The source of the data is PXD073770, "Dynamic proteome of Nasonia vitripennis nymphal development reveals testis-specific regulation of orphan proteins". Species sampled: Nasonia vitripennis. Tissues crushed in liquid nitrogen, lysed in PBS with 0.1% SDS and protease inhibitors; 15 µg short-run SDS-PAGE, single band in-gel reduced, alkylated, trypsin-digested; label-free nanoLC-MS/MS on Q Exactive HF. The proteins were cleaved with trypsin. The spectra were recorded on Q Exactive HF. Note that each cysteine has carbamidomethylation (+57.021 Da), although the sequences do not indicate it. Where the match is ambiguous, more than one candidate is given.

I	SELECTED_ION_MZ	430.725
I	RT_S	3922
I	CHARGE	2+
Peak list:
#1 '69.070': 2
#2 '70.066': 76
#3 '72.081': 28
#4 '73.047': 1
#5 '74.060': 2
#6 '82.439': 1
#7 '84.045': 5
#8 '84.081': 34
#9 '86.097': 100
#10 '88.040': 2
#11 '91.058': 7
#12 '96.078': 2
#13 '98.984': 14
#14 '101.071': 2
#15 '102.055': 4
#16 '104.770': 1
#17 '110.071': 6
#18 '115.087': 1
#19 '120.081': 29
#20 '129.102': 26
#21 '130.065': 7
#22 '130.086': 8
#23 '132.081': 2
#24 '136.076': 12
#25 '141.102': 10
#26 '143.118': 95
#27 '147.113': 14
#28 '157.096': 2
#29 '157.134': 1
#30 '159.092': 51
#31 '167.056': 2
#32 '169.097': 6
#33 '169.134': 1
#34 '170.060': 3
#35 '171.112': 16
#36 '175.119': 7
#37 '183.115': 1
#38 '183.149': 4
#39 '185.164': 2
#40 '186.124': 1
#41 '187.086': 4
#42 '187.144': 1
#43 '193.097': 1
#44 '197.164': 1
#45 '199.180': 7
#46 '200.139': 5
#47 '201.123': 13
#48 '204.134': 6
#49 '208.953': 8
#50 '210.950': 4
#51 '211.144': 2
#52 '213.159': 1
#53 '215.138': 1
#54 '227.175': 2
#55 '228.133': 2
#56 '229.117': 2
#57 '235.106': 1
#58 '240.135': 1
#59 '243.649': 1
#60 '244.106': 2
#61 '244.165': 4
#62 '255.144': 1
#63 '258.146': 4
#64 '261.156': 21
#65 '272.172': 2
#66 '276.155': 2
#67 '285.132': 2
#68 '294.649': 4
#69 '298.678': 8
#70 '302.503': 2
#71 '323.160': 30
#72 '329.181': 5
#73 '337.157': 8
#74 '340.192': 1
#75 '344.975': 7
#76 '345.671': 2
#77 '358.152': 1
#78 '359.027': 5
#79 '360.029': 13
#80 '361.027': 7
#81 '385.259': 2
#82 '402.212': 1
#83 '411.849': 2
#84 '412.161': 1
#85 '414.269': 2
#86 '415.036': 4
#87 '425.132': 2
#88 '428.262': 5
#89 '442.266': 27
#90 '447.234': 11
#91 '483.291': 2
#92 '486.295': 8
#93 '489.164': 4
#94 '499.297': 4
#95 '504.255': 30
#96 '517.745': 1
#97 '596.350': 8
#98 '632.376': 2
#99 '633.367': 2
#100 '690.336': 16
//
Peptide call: GLWGWGGK
Est. probability: 99%
Other possibilities: n/a
Molecular formula: C42H57N11O9
Calculated mass: 859.4341 Da
Share of listed intensity explained: 48%
Cleavages seen: 7 of 7
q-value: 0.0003
From protein: Signal recognition particle subunit SRP68 (100123460, A0A7M7GC05)
Location: 560-567
Observed mass: 859.435 Da
Order not shown by the fragments: none
Peak labels: 147.113 is y1 +K; 204.134 is y2 +G; 261.156 is y3 +G; 447.234 is y4 +W; 504.255 is y5 +G; 690.336 is y6 +W; 345.671 is y6++; 402.212 is y7++ +L; 171.112 is b2 +GL; 129.102 is y1-H2O; 130.086 is y1-NH3; 186.124 is y2-H2O; 337.157 is y6-NH3++; 143.118 is a2; 244.106 is internal-WG; 358.152 is internal-GWGG; 84.081 is immonium K-NH3; 86.097 is immonium L/I; 159.092 is immonium W
Probably mixed in: GVQVVVIPAGVPR, 3+, precursor 430.93. Ions: 157.096 is b2; 175.119 is y1; 272.172 is y2; 428.262 is y4; 483.291 is b5; 499.297 is y5; 596.350 is y6